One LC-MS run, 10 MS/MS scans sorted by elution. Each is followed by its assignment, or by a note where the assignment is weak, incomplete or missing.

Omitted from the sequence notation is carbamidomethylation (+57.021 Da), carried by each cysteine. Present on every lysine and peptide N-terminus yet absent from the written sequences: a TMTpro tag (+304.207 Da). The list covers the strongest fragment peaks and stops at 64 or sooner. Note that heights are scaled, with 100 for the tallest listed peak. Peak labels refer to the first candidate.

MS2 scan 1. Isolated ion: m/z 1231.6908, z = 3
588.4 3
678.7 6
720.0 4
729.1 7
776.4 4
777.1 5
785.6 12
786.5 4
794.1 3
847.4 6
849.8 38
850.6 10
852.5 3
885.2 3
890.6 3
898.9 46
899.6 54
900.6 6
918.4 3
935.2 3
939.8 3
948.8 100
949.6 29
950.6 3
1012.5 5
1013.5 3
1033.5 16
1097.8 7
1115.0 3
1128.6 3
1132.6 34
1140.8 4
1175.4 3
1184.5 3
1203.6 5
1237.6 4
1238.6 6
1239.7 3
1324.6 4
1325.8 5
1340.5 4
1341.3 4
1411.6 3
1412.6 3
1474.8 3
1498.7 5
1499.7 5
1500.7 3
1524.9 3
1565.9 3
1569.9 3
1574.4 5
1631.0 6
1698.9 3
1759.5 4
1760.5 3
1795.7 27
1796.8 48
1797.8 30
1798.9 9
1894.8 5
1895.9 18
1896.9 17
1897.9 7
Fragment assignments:
  1012.5 y9
  1237.6 y11
  1324.6 y12
  1411.6 y13
  1498.7 y14
  849.8 y16 2+
  1795.7 y17
  898.9 y17 2+
  1894.8 y18
  852.5 b2
  1128.6 b4
  1569.9 b8
  785.6 b8 2+
  899.6 b10 2+
  948.8 b11 2+
  1033.5 b13 2+
  1097.8 b14 2+
  1184.5 b16 2+
  1340.5 b19 2+
  1524.9 b23 2+
  1574.4 b24 2+
  1631.0 b25 2+
  1759.5 b27 2+
  1132.6 b15-NH3 2+ or b15-H2O 2+
  1013.5 y9 isotope
  1499.7 y14 isotope
Candidate sequences:
1. KDLYVQTLQ[Deamidated]VVPAESSSPQGPLTVLQER selected as M+1, moderate, 80%
2. KDLYVQ[Deamidated]TLQVVPAESSSPQGPLTVLQER selected as M+1, very weak, 10%
Taxon: Homo sapiens

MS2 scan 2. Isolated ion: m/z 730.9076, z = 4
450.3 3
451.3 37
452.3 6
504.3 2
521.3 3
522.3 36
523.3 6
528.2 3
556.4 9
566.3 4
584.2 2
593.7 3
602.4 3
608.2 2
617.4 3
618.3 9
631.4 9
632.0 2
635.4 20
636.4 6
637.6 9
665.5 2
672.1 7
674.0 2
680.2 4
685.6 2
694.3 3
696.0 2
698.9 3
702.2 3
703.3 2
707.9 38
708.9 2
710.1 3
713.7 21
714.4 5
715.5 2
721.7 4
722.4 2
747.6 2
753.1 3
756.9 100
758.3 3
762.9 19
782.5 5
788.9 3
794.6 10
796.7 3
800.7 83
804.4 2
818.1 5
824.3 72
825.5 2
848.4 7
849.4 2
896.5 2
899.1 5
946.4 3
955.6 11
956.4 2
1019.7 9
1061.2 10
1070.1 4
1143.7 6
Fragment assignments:
  451.3 y1
  522.3 y2
  635.4 y3
  782.5 y4
  800.7 y11 2+
  556.4 b8 2+
  955.6 b15 2+
  1019.7 b16 2+
  1070.1 b17 2+
  1143.7 b18 2+
  618.3 y3-NH3
  1061.2 b17-H2O 2+
  452.3 y1 isotope
  523.3 y2 isotope
  636.4 y3 isotope
Candidate sequences:
1. VGADN[Deamidated]HVLPLDCVTLQTFLAK, strong, 85%
Chemical formula: C119[13C]14H216N28[15N]4O38S
Error: -0.4 ppm
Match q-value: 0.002
Taxon: Homo sapiens

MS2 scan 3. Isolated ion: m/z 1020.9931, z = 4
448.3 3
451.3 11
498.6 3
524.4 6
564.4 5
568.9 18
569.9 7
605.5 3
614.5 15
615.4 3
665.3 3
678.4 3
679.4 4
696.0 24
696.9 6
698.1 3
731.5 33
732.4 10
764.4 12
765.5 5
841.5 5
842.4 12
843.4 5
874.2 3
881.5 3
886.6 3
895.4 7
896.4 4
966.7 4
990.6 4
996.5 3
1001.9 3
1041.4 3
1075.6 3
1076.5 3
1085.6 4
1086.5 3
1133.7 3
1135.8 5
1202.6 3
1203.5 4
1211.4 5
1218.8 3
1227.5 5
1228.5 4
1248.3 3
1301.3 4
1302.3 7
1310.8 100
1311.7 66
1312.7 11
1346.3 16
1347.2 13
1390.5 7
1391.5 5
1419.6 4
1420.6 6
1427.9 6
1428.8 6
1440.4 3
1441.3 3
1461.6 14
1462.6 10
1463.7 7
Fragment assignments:
  451.3 y1
  564.4 y2
  679.4 y3
  842.4 y4
  1202.6 y7
  1001.9 y15 2+
  1310.8 y21 2+
  1346.3 y22 2+
  665.3 b3
  764.4 b4
  895.4 b5
  996.5 b6
  1227.5 b8
  614.5 b8 2+
  1390.5 b9
  696.0 b9 2+
  1461.6 b10
  731.5 b10 2+
  990.6 b15 2+
  1075.6 b17 2+
  765.5 b4 isotope
  843.4 y4 isotope
  896.4 b5 isotope
  1228.5 b8 isotope
  1391.5 b9 isotope
  1462.6 b10 isotope
Candidate sequences:
1. SSWVMTCAYAPSGNYVACGGLDNICSIYN[Deamidated]LK, moderate, 65%
2. SSWVMTCAYAPSGNYVACGGLDN[Deamidated]ICSIYNLK, very weak, 25%
Positional isomers that this scan does not fully resolve.

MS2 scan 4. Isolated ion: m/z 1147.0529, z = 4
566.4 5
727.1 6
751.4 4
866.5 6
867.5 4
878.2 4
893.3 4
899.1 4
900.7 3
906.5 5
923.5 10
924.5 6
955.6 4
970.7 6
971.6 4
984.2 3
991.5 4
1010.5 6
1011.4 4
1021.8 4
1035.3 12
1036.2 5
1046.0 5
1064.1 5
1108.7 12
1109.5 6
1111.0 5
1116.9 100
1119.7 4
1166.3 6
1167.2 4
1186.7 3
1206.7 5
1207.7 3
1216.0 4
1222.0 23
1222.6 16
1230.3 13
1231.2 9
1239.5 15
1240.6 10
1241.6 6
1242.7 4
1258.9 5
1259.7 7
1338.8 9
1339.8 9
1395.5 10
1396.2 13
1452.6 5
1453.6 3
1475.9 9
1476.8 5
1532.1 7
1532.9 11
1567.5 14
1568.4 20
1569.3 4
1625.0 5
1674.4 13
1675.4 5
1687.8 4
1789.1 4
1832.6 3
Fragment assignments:
  566.4 y2
  751.4 y4
  866.5 y5
  923.5 y6
  1010.5 y7
  1239.5 y9
  1452.6 y11
  727.1 y11 2+
  899.1 y14 2+
  955.6 y15 2+
  1206.7 b7
  970.7 b11 2+
  1108.7 b13 2+
  1166.3 b14 2+
  1230.3 b15 2+
  1395.5 b18 2+
  1567.5 b21 2+
  1222.6 y9-NH3
  1035.3 b12 2+ or y16 2+
  1338.8 y10 or b17 2+
  867.5 y5 isotope
  924.5 y6 isotope
  1011.4 y7 isotope
  1207.7 b7 isotope
  1240.6 y9 isotope
  1453.6 y11 isotope
Candidate sequences:
1. DWWSTILGDKEEFDQGCLCLANVDNSGN[Deamidated]GQDK, strong, 95%
Chemical formula: C179[13C]21H305N45[15N]6O67S2
Error: -3.7 ppm
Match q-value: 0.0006
Taxon: Homo sapiens

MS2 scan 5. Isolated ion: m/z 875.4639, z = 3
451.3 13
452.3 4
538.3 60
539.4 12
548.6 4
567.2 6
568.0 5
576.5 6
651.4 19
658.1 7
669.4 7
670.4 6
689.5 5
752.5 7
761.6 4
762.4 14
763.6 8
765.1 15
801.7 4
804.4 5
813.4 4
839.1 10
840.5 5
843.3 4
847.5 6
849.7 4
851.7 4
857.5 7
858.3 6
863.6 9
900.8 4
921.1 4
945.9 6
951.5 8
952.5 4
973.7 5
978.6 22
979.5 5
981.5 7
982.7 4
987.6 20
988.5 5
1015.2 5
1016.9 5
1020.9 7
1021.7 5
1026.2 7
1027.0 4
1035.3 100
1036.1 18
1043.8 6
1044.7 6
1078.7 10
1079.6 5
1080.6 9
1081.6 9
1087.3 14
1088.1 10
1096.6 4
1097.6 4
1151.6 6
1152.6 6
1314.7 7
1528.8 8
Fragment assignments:
  451.3 y1
  538.3 y2
  651.4 y3
  752.5 y4
  981.5 y7
  1096.6 y8
  804.4 b4
  951.5 b5
  1151.6 b7
  1314.7 b8
  1528.8 b10
  765.1 b10 2+
  987.6 b15 2+
  1087.3 b17 2+
  813.4 b11-H2O 2+
  978.6 b15-H2O 2+
  1035.3 b16-H2O 2+
  1078.7 b17-H2O 2+
  452.3 y1 isotope
  539.4 y2 isotope
  952.5 b5 isotope
  982.7 y7 isotope
Candidate sequences:
1. LEWAFSLYDVDGN[Deamidated]GTISK, strong, 95%
Chemical formula: C108[13C]14H184N22[15N]4O37
Error: +1.2 ppm
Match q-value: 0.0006
Taxon: Homo sapiens

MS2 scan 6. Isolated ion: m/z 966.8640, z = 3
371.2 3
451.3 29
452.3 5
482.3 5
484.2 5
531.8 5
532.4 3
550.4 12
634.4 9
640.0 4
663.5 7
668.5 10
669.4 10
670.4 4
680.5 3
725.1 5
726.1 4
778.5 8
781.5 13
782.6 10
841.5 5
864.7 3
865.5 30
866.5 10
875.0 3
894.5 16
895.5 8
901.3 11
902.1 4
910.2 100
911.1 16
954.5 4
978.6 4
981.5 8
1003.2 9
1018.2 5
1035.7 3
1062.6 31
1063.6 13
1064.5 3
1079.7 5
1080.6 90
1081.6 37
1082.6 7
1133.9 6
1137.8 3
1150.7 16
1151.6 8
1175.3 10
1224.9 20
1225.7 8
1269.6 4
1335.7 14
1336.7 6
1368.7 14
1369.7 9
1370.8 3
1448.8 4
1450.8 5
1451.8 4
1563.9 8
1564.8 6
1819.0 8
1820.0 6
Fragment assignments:
  451.3 y1
  550.4 y2
  663.5 y3
  778.5 y4
  865.5 y5
  978.6 y6
  1035.7 y7
  1150.7 y8
  640.0 y9 2+
  1335.7 y10
  668.5 y10 2+
  1448.8 y11
  725.1 y11 2+
  1819.0 y14
  910.2 y14 2+
  1003.2 y16 2+
  634.4 b3
  894.5 b5
  981.5 b6
  1080.6 b7
  669.4 b9 2+
  1450.8 b10
  1563.9 b11
  875.0 b13 2+
  1175.3 b19 2+
  1224.9 b20 2+
  532.4 y2-H2O
  1062.6 b7-H2O
  781.5 b4 or y12 2+
  452.3 y1 isotope
  866.5 y5 isotope
  895.5 b5 isotope
  1063.6 b7-H2O isotope
  1081.6 b7 isotope
  1151.6 y8 isotope
  1336.7 y10 isotope
  1451.8 b10 isotope
  1564.8 b11 isotope
  1820.0 y14 isotope
Candidate sequences:
1. DDVFLSVPCILGQN[Deamidated]GISDLVK, very strong, 98%
Chemical formula: C117[13C]14H214N26[15N]4O40S
Error: -0.1 ppm
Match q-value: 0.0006
Taxon: Homo sapiens

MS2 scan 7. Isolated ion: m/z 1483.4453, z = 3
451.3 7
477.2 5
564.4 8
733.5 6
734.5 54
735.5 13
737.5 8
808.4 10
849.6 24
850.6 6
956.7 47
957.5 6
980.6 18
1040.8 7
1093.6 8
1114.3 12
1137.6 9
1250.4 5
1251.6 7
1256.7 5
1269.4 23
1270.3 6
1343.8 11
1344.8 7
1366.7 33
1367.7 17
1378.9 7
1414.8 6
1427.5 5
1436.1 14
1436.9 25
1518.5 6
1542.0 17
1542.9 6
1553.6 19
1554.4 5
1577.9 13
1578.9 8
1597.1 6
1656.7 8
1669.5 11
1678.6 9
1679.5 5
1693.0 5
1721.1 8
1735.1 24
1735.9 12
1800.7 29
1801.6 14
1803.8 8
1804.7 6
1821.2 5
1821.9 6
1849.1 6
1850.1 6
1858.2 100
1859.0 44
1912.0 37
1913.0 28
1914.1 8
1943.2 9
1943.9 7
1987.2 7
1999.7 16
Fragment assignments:
  451.3 y1
  564.4 y2
  734.5 y4
  849.6 y5
  980.6 y6
  1093.6 y7
  1256.7 y8
  1343.8 y9
  1414.8 y10
  1577.9 y11
  1693.0 y12
  1821.9 y13
  1269.4 y20 2+
  1542.0 y22 2+
  1656.7 y24 2+
  1721.1 y25 2+
  1821.2 y27 2+
  477.2 b2
  737.5 b4
  808.4 b5
  1137.6 b8
  1251.6 b9
  1366.7 b10
  1912.0 b12
  956.7 b12 2+
  1040.8 b14 2+
  1114.3 b15 2+
  1250.4 b18 2+
  1378.9 b20 2+
  1436.1 b21 2+
  1553.6 b23 2+
  1597.1 b24 2+
  1678.6 b25 2+
  1735.1 b26 2+
  1800.7 b27 2+
  1858.2 b28 2+
  1943.2 b30 2+
  1999.7 b31 2+
  1669.5 b25-H2O 2+
  1849.1 b28-H2O 2+
  735.5 y4 isotope
  850.6 y5 isotope
  1344.8 y9 isotope
  1367.7 b10 isotope
  1578.9 y11 isotope
Candidate sequences:
1. GDFLASLENDIKPAFGTNQEDYASYIMN[Deamidated]GIIK, very strong, 98%
Chemical formula: C182[13C]21H314N40[15N]6O62S
Error: +1.4 ppm
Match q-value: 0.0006
Taxon: Homo sapiens

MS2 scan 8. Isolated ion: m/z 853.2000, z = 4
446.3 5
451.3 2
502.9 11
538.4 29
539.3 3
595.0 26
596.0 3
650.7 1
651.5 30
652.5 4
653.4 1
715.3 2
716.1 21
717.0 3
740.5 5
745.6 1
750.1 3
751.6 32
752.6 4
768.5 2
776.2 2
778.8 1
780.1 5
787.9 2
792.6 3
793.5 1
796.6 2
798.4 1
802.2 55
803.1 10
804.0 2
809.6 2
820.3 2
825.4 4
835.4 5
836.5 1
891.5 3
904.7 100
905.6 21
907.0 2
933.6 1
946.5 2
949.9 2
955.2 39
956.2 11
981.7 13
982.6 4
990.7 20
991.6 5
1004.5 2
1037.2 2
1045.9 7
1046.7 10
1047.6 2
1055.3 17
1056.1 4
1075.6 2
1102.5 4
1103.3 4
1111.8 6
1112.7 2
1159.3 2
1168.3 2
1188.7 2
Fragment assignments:
  768.5 y7
  904.7 y17 2+
  955.2 y18 2+
  990.7 y19 2+
  1055.3 y20 2+
  1111.8 y21 2+
  891.5 b6
  502.9 b7 2+
  538.4 b8 2+
  595.0 b9 2+
  651.5 b10 2+
  716.1 b11 2+
  751.6 b12 2+
  802.2 b13 2+
  981.7 y19-H2O 2+
Candidate sequences:
1. MGVEAVIALLEATPDTPACVVSLN[Deamidated]GNHAVR, moderate, 80%

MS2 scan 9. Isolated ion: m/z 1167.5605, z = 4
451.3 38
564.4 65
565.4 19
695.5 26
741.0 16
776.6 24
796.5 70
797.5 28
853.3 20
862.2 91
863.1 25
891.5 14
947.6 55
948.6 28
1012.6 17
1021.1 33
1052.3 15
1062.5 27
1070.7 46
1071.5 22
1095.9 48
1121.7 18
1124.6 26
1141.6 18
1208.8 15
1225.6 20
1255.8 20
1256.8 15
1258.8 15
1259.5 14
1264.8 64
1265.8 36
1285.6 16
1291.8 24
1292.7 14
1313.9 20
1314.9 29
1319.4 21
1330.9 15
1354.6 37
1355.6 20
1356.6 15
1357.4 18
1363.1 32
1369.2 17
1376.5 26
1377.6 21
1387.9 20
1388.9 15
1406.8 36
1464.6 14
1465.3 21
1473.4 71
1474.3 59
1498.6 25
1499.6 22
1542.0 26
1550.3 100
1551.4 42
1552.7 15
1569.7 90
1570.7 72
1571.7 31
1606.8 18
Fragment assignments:
  451.3 y1
  564.4 y2
  695.5 y3
  796.5 y4
  1121.7 y7
  1292.7 y9
  862.2 y13 2+
  1264.8 y19 2+
  1387.9 y21 2+
  1062.5 b6
  1225.6 b7
  1354.6 b8
  1498.6 b10
  1569.7 b11
  947.6 b14 2+
  1473.4 b22 2+
  565.4 y2 isotope
  797.5 y4 isotope
  1355.6 b8 isotope
  1499.6 b10 isotope
  1570.7 b11 isotope
Candidate sequences:
1. MFSYDNYEGSAPNLFVWNDM[Oxidation]NEPSVFNGPEVTMLK, strong, 90%
Chemical formula: C198[13C]14H310N44[15N]4O64S3
Error: +2.9 ppm
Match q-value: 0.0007
Taxon: Homo sapiens
Cleavage: one end was not made by the enzyme

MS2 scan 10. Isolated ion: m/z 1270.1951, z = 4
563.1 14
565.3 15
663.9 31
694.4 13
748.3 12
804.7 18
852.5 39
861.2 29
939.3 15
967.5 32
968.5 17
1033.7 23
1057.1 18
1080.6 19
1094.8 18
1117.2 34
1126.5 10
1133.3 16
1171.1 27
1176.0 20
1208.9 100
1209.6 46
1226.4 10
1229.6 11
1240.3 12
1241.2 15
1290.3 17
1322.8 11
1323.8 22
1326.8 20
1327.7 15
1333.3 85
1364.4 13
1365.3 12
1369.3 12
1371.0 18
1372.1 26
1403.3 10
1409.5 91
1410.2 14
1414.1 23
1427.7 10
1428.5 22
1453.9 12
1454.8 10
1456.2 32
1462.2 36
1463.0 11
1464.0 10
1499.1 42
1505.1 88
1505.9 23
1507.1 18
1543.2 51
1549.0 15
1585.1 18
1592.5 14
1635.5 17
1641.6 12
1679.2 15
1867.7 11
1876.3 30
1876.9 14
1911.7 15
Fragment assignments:
  565.3 y2
  694.4 y3
  852.5 y5
  967.5 y6
  1080.6 y7
  1209.6 y8
  1322.8 y9
  1453.9 y10
  1364.4 y18 2+
  1414.1 y19 2+
  1635.5 y24 2+
  1679.2 y25 2+
  1876.3 y29 2+
  1911.7 y30 2+
  1326.8 b10
  663.9 b10 2+
  804.7 b13 2+
  861.2 b14 2+
  1126.5 b20 2+
  1176.0 b21 2+
  1240.3 b22 2+
  1585.1 b25 2+
  1057.1 b25 3+
  1641.6 b26 2+
  1094.8 b26 3+
  1133.3 b27 3+
  1208.9 b29 3+
  1290.3 b31 3+
  1333.3 b32 3+
  1371.0 b33 3+
  1409.5 b34 3+
  1462.2 b36 3+
  1505.1 b37 3+
  1543.2 b38 3+
  1117.2 b20-H2O 2+
  1171.1 y15 2+ or b28 3+
  968.5 y6 isotope
  1327.7 b10 isotope
  1454.8 y10 isotope
Candidate sequences:
1. AVDHINSTIAPALISSGLSVVEQEKLDNLMLELDGTENK selected as M+1, moderate, 65%
2. AVDHIN[Deamidated]STIAPALISSGLSVVEQEKLDNLMLELDGTENK, very weak, 15%
Deamidation and a 13C precursor both add about 1 Da.

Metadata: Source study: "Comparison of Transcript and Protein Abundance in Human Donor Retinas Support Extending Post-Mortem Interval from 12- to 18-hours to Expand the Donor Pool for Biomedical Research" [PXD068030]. Sample organism: Homo sapiens. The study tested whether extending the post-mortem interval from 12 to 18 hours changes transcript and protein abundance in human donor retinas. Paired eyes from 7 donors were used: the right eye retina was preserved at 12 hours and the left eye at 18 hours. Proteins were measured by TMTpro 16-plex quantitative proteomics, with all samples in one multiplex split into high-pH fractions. The sample was digested using trypsin. Fragmentation by CID; spectra measured on Orbitrap Eclipse. Fragment tolerance: 0.5 m/z.